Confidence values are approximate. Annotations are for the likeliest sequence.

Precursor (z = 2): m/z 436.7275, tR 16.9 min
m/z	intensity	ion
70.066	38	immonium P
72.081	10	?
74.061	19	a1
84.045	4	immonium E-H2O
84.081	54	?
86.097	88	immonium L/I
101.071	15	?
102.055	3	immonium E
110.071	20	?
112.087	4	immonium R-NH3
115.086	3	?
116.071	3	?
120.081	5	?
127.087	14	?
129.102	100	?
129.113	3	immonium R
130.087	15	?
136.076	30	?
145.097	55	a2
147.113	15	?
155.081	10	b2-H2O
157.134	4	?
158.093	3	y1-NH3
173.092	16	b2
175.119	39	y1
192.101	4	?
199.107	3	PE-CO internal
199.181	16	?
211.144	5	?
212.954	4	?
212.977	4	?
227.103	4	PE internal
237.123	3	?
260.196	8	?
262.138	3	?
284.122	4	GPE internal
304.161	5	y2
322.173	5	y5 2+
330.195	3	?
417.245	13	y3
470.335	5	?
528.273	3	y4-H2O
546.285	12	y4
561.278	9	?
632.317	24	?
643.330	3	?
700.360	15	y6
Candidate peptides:
1) TAGPEIER (secure, 99%)
Modified residues: none
Elemental formula: C36H61N11O14
Explained intensity: 48%
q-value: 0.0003
Protein match: Recombination protein RecR (recR, A0A1I7MVL0)
Protein positions: 5-12

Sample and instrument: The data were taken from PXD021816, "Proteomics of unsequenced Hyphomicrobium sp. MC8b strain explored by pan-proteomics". Species: Hyphomicrobium sp. MC8b. Sample conditions: strain: MC8b; material: cells; medium: mineral minimal medium; time: exponential phase; genome: PRJEB40967. Protease: trypsin. The instrument in this experiment was Q Exactive HF.